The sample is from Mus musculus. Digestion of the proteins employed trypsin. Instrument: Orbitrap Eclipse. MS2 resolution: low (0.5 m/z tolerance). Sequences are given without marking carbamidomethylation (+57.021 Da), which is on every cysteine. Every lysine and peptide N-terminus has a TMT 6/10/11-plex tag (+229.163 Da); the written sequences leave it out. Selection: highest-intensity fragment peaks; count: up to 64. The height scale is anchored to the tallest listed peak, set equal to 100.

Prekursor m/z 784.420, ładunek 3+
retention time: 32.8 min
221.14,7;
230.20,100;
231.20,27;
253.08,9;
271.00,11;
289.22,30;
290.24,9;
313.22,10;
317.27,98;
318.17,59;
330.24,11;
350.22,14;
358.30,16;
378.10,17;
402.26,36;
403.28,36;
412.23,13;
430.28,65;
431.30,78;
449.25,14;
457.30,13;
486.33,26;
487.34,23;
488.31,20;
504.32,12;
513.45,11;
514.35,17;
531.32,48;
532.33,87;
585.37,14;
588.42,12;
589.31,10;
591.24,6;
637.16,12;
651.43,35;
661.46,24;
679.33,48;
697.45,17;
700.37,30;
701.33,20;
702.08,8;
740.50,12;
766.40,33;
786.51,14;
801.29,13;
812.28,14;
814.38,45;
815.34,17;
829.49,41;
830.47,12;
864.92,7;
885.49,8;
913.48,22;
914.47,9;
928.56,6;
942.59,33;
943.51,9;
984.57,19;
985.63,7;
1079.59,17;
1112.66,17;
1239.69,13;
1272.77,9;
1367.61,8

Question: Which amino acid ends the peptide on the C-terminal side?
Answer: Arginine, symbol R.

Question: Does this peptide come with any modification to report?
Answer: The answer is no.

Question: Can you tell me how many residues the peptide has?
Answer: It has 18 residues.

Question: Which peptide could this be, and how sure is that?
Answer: QQVDNVAQCHIQLAQTLR, 0.99

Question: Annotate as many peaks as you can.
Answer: {"531.32": "y9-H2O^2", "814.38": "b5", "829.49": "y7", "942.59": "y8", "700.37": "b4", "486.33": "b2", "913.48": "b6", "984.57": "b7", "1079.59": "y9", "1112.66": "b8", "815.34": "b5+i", "358.30": "b1", "585.37": "b3", "1239.69": "y10", "588.42": "y5", "830.47": "y7+i", "637.16": "b9^2", "330.24": "a1", "513.45": "y13^3", "914.47": "b6+i", "943.51": "y8+i", "885.49": "a6", "1367.61": "y11", "985.63": "b7+i"}

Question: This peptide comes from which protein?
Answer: Proline-serine-threonine phosphatase-interacting protein 2 (Pstpip2, Q99M15), residues 82 to 99.